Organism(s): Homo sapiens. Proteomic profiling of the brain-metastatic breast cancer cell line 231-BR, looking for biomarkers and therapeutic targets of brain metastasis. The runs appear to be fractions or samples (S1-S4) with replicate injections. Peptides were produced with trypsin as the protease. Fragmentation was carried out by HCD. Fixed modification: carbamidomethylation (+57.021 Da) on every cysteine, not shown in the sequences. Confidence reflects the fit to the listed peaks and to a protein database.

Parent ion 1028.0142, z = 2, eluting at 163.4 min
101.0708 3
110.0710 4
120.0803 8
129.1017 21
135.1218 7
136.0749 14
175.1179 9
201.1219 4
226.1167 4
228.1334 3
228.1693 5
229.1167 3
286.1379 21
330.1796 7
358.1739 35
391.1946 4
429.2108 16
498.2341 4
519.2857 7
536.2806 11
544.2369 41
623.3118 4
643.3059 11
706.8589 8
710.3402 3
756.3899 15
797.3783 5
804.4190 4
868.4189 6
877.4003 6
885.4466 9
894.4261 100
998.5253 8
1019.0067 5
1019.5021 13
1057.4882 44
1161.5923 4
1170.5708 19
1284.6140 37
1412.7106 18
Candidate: [-17.0265]-QFVADVKNLYPSSSPYTR
Certainty: 0.99
Theoretical neutral mass: 2054.0109 Da; Intensity explained: 91%; Bonds covered: 13 of 17; Protein match: Protein SGT1 homolog (SUGT1, Q9Y2Z0); Measured neutral mass: 2054.014 Da; Residues whose order the peaks leave open: Q1-V3, P15-T17
What each peak is: y1 = 175.1179, y4 = 536.2806, y5 = 623.3118, y6 = 710.3402, y7 = 797.3783, y8 = 894.4261, y9 = 1057.4882, y10 = 1170.5708, y11 = 1284.6140, y12 = 1412.7106, y12^2 = 706.8589, y13^2 = 756.3899, b3 = 358.1739, b4 = 429.2108, b5 = 544.2369, b6 = 643.3059, b8 = 885.4466, b9 = 998.5253, b10 = 1161.5923, y8-NH3 = 877.4003, b8-NH3 = 868.4189, a3 = 330.1796, p-H2O^2 = 1019.0067, p-NH3^2 = 1019.5021, int NL = 228.1334, int VK = 228.1693, int VAD = 286.1379, int NLY = 391.1946, int KNLY = 519.2857, imm Q = 101.0708, imm F = 120.0803, imm Y = 136.0749